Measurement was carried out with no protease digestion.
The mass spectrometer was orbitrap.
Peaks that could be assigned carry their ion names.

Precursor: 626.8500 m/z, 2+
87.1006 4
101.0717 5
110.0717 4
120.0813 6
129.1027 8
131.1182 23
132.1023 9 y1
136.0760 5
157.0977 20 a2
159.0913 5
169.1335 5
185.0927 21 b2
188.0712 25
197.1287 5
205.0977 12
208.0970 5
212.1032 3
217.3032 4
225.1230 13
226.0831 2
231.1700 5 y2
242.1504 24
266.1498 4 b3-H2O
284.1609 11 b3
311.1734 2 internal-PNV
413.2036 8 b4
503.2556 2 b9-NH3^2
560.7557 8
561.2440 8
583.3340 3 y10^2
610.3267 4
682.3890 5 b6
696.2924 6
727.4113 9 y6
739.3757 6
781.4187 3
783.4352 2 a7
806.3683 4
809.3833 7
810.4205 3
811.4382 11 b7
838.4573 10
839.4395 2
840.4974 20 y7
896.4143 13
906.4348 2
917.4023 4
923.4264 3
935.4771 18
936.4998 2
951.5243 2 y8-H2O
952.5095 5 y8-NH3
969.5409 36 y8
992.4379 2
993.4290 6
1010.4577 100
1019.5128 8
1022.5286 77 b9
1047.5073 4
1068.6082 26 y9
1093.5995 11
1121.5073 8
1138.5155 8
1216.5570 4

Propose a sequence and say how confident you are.
SPVELREPNVL
Match confidence: almost certain